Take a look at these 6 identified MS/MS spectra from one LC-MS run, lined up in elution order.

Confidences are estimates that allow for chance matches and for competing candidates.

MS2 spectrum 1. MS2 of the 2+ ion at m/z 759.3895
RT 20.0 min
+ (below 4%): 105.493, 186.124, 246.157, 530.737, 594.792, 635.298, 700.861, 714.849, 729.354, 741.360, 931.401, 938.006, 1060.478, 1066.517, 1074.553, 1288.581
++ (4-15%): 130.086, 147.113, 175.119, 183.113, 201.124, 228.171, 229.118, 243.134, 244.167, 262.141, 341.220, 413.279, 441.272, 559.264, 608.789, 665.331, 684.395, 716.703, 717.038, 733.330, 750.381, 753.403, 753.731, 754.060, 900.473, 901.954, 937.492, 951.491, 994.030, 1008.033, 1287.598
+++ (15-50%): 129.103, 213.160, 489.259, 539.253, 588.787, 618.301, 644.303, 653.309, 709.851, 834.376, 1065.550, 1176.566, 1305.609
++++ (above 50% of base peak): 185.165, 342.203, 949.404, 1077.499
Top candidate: VIEVKDTDEGWAR
Assignment confidence: 99%
Other candidates: none
Calculated mass: 1516.7522 Da
Mass error: +8.1 ppm
Neutral mass: 1516.764 Da
Ions assigned: 175.119: y1; 246.157: y2; 489.259: y4; 618.301: y5; 733.330: y6; 834.376: y7; 949.404: y8; 1077.499: y9; 539.253: y9²⁺; 1176.566: y10; 588.787: y10²⁺; 1305.609: y11; 653.309: y11²⁺; 709.851: y12²⁺; 213.160: b2; 342.203: b3; 441.272: b4; 684.395: b6; 900.473: b8; 931.401: y8-H2O; 1060.478: y9-NH3; 530.737: y9-NH3²⁺; 1287.598: y11-H2O; 1288.581: y11-NH3; 644.303: y11-H2O²⁺; 185.165: a2; 413.279: a4; 750.381: parent-H2O²⁺; 201.124: int(EV-CO); 228.171: int(VK); 229.118: int(EV); 243.134: int(IE)

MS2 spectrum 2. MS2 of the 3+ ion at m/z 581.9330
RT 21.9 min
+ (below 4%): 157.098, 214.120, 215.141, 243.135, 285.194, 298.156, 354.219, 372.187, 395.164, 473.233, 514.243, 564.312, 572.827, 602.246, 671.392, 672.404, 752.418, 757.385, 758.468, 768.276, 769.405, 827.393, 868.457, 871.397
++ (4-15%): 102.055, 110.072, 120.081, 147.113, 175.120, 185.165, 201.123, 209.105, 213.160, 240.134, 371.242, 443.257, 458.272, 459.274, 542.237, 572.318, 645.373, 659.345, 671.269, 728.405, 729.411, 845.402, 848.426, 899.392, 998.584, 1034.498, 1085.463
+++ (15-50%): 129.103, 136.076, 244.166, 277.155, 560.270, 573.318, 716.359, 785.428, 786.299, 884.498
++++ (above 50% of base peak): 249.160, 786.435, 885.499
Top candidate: HAEGFEDLEGVSNDPK
Assignment confidence: 99%
Other candidates: none
Calculated mass: 1742.7748 Da
Mass error: +1.4 ppm
Neutral mass: 1742.777 Da
Ions assigned: 147.113: y1; 244.166: y2; 473.233: y4; 560.270: y5; 659.345: y6; 716.359: y7; 845.402: y8; 209.105: b2; 395.164: b4; 542.237: b5; 671.269: b6; 786.299: b7; 899.392: b8; 1085.463: b10; 129.103: y1-H2O; 827.393: y8-H2O; 514.243: a5; 871.397: a8; 102.055: Imm-E; 110.072: Imm-H; 120.081: Imm-F
Likely interfering peptide: YLVGGVNSPVR (2+, m/z 580.83): 175.120: y1; 277.155: b2; 371.242: y3; 458.272: y4; 572.318: y5; 728.405: y7; 785.428: y8; 884.498: y9

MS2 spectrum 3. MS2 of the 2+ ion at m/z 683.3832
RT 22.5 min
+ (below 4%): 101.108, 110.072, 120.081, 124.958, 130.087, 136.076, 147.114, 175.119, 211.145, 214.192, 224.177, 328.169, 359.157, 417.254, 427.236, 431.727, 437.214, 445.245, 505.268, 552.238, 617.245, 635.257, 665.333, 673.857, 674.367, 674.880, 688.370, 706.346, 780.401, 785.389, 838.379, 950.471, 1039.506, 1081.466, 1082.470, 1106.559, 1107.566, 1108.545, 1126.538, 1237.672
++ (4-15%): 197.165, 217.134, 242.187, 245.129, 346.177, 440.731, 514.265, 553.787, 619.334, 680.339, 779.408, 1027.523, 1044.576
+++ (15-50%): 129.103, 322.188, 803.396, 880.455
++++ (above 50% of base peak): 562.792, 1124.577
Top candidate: KIPFTVKDDFR
Assignment confidence: 99%
Other candidates: none
Calculated mass: 1364.7452 Da
Mass error: +4.8 ppm
Neutral mass: 1364.752 Da
Ions assigned: 175.119: y1; 322.188: y2; 437.214: y3; 552.238: y4; 680.339: y5; 779.408: y6; 880.455: y7; 440.731: y7²⁺; 1027.523: y8; 514.265: y8²⁺; 1124.577: y9; 562.792: y9²⁺; 1237.672: y10; 619.334: y10²⁺; 242.187: b2; 1044.576: b9; 431.727: y7-H2O²⁺; 1106.559: y9-H2O; 553.787: y9-H2O²⁺; 224.177: b2-H2O; 101.108: a1; 214.192: a2; 211.145: int(IP); 217.134: int(PF-CO); 245.129: int(PF); 328.169: int(PFT-H2O); 346.177: int(PFT); 359.157: int(KDD); 445.245: int(PFTV); 688.370: int(PFTVKD); 120.081: Imm-F; 1107.566: y9-H2O isotope

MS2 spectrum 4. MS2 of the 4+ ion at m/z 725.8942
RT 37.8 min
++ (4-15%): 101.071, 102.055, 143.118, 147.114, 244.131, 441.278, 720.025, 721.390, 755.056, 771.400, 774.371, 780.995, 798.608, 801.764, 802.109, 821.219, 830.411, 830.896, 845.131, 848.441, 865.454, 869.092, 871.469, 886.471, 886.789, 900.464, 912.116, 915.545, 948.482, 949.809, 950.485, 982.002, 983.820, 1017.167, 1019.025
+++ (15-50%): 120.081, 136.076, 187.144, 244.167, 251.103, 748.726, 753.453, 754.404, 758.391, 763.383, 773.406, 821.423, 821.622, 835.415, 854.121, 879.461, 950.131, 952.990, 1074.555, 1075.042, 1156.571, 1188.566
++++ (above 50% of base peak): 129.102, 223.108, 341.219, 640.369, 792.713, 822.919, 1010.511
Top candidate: IREMVELPMRYPELFDKLGIEPPK
Assignment confidence: 99%
Other candidates: none
Calculated mass: 2899.5340 Da
Mass error: +4.7 ppm
Neutral mass: 2899.548 Da
Ions assigned: 147.114: y1; 244.167: y2; 341.219: y3; 640.369: y6; 753.453: y7; 441.278: y8²⁺; 758.391: b6; 871.469: b7; 822.919: b13²⁺; 879.461: b14²⁺; 952.990: b15²⁺; 1010.511: b16²⁺; 1074.555: b17²⁺; 754.404: b18³⁺; 773.406: b19³⁺; 854.121: b21³⁺; 886.471: b22³⁺; 129.102: y1-H2O; 721.390: parent-H2O⁴⁺; 244.131: int(DK); 102.055: Imm-E; 120.081: Imm-F; 136.076: Imm-Y

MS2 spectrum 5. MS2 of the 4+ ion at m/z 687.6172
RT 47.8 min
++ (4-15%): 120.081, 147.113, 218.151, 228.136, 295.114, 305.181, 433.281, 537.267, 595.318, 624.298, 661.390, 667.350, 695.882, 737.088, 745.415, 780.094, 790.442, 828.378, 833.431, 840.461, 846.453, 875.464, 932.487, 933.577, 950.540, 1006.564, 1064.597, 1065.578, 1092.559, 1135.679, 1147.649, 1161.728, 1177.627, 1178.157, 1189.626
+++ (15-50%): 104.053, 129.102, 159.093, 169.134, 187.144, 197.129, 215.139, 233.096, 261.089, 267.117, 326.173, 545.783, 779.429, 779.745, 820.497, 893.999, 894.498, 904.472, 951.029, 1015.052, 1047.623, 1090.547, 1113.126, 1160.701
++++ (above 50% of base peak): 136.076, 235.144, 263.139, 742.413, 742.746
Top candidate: VYMEPVELGDKIALVWNEIDKSAK
Assignment confidence: 99%
Other candidates: none
Calculated mass: 2746.4252 Da
Mass error: +5.3 ppm
Neutral mass: 2746.440 Da
Ions assigned: 147.113: y1; 218.151: y2; 305.181: y3; 433.281: y4; 661.390: y6; 790.442: y7; 904.472: y8; 1090.547: y9; 545.783: y9²⁺; 1189.626: y10; 595.318: y10²⁺; 893.999: y16²⁺; 950.540: y17²⁺; 1015.052: y18²⁺; 1064.597: y19²⁺; 1113.126: y20²⁺; 742.413: y20³⁺; 1177.627: y21²⁺; 263.139: b2; 129.102: y1-H2O; 537.267: y9-NH3²⁺; 235.144: a2; 169.134: int(PV-CO); 197.129: int(PV); 233.096: int(ME-CO); 261.089: int(ME); 267.117: int(YM-CO); 295.114: int(YM); 326.173: int(EPV); 104.053: Imm-M; 136.076: Imm-Y; 159.093: Imm-W; 742.746: y20³⁺ isotope; 894.498: y16²⁺ isotope
Likely interfering peptide: TLLNIYNLLVAK (2+, m/z 687.92): 215.139: b2; 820.497: y7; 933.577: y8; 1047.623: y9; 1160.701: y10

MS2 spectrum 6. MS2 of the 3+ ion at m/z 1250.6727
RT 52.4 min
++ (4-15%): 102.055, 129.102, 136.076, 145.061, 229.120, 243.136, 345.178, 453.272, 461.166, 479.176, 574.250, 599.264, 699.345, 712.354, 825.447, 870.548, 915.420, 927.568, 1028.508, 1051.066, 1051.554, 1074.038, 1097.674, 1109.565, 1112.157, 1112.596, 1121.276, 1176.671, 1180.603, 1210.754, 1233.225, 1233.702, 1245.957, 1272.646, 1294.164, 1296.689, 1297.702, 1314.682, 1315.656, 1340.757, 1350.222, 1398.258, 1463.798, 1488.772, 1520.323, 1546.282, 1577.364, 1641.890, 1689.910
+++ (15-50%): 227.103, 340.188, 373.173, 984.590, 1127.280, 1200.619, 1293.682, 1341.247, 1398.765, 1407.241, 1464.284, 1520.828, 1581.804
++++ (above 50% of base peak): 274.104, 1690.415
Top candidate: SGEVPKIIMDSEIELDEADKNLILIGGPVANKLTK
Assignment confidence: 90%
Other candidates: none
Calculated mass: 3749.0172 Da
Mass error: -5.6 ppm
Neutral mass: 3748.996 Da
Ions assigned: 870.548: y8; 927.568: y9; 984.590: y10; 1097.674: y11; 1210.754: y12; 1340.757: y25²⁺; 1398.258: y26²⁺; 1463.798: y27²⁺; 1520.323: y28²⁺; 145.061: b2; 274.104: b3; 373.173: b4; 129.102: y1-H2O; 345.178: a4; 102.055: Imm-E; 1341.247: y25²⁺ isotope; 1398.765: y26²⁺ isotope

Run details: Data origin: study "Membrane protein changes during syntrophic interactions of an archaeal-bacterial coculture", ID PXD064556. Species in the dataset: Nitratidesulfovibrio vulgaris str. Hildenborough and Methanococcus maripaludis S2. The sample: treatment: monoculture; material: whole cells; medium: CCMA medium, anaerobic, 37 °C; time: stationary phase. Protease for the digest: trypsin. Measured on Orbitrap Exploris 480 (HCD).